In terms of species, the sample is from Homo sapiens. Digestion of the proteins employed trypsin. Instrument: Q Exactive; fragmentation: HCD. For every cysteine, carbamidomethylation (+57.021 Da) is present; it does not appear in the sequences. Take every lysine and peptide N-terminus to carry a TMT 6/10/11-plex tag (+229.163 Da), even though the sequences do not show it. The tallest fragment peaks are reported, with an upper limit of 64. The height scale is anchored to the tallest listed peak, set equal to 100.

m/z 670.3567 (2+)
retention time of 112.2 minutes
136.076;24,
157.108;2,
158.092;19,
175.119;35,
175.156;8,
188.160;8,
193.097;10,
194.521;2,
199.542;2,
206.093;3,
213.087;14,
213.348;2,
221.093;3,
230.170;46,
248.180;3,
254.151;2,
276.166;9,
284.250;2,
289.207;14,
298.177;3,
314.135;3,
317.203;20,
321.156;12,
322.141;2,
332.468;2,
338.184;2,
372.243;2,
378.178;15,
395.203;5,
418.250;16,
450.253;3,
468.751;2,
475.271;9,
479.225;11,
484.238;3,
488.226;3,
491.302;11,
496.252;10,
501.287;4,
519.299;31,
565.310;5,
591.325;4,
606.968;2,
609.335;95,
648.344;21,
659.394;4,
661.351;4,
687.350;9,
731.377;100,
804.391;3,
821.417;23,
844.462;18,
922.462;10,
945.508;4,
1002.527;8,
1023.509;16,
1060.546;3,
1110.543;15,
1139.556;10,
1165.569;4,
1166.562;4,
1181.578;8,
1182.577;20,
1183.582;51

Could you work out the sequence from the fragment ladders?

The precursor ion (m/z 670.3567, charge 2+) has a neutral mass of 1338.699 Da.

With water plus a proton (19.018) as the starting point, the y ladder from the C-terminus reads:
y1 175.119: +156.101 = R
y2 338.184: +163.065 = Y
y3 395.203: +57.019 = G
y4 496.252: +101.049 = T
y5 609.335: +113.083 = L/I
y7 821.417: +212.082 = a gap consistent with D + P
y8 922.462: +101.045 = T
y9 1023.509: +101.047 = T
Whole peptide (MH+) minus the last y ion: 316.20 = S with the terminal +229.16

Here is the b series, read from the N-terminus and starting from a proton (1.007):
b1 317.203: +316.196 = S with the terminal +229.16
b2 418.250: +101.047 = T
b3 519.299: +101.049 = T
b5 731.377: +212.078 = a gap consistent with D + P
b6 844.462: +113.085 = L/I
b7 945.508: +101.046 = T
b8 1002.527: +57.019 = G
From the last b ion to the whole peptide (MH+, less water): 319.17 = a gap consistent with R + Y

Together the steps give STT{212.078}LTGYR, with each open stretch written as its mass. L stands for leucine or isoleucine, which have the same mass.

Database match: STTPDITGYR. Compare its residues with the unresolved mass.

PD weighs 212.080, for the gap of 212.078.
Peptide mass: 1338.698 Da (calculated).

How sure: very high, 99%
Peak assignments:
imm. Y	136.08
y1-H2O+	157.11
y1-NH3+	158.09
y1+	175.12
int(GY-CO)	193.10
int(PD)	213.09
int(GY)	221.09
cleaved tag	230.17
a1+	289.21
int(TPD)	314.14
b1+	317.20
y2-NH3+	321.16
int(TGY)	322.14
y2+	338.18
y3-NH3+	378.18
y3+	395.20
b2+	418.25
y4-NH3+	479.23
int(PDITG)	484.24
a3+	491.30
y4+	496.25
b3-H2O+	501.29
b3+	519.30
y5-H2O+	591.33
y5+	609.34
parent-H2O++	661.35
b5+	731.38
y7-NH3+	804.39
y7+	821.42
b6+	844.46
y8+	922.46
b7+	945.51
b8+	1002.53
y9+	1023.51